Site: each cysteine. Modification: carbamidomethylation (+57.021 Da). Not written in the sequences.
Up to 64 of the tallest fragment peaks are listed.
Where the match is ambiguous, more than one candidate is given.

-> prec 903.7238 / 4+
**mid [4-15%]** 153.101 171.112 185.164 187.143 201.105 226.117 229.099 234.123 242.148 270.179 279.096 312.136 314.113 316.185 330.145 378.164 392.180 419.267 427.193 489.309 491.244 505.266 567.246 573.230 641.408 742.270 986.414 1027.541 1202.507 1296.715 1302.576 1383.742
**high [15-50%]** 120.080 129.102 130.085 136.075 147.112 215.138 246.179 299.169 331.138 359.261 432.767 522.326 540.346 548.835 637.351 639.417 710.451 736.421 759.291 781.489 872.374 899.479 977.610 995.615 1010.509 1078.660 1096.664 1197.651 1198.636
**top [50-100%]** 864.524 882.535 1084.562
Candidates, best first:
  KLQGLVAATITPMTENGEINFSVIGQYVDYLVK (prob. 99%)
Modifications: none | Molecular formula: C164H263N39O50S | Monoisotopic mass: 3610.8957 Da | Precursor error: -8.2 ppm | Intensity explained: 84% | Protein: N-acetylneuraminate lyase (NPL, Q9BXD5) | Location: 7-39 | Measured neutral mass: 3610.866 Da | Order taken from the database: K1-L5, P12-F21
Assignments:
  120.08 Imm-F
  129.10 y_1-H2O
  130.09 y_1-NH3
  136.08 Imm-Y
  147.11 y_1
  171.11 internal-GL
  187.14 internal-TI-CO
  201.11 internal-PM-CO
  215.14 internal-TI
  229.10 internal-PM
  242.15 internal-LQ
  246.18 y_2
  270.18 internal-GLV
  279.10 internal-DY
  299.17 internal-LQG
  312.14 internal-TPM-H2O
  316.19 internal-TIT
  330.15 internal-TPM
  359.26 y_3
  378.16 internal-YVD
  392.18 internal-DYL
  432.77 b_9-H2O++
  489.31 b_10-H2O++
  491.24 internal-VDYL
  505.27 y_8-H2O++
  522.33 y_4
  540.35 b_5
  548.84 b_11++
  573.23 internal-PMTEN
  637.35 y_5
  639.42 b_6
  710.45 b_7
  736.42 y_6
  781.49 b_8
  864.52 b_9-H2O
  882.54 b_9
  899.48 y_7
  977.61 b_10-H2O
  995.62 b_10
  1010.51 y_8-NH3
  1027.54 y_8
  1078.66 b_11-H2O
  1084.56 y_9
  1096.66 b_11
  1197.65 y_10
  1296.72 y_11
  1383.74 y_12

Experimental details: In terms of species, the sample is from Homo sapiens. Proteolysis: trypsin. Which fragmentation method? HCD.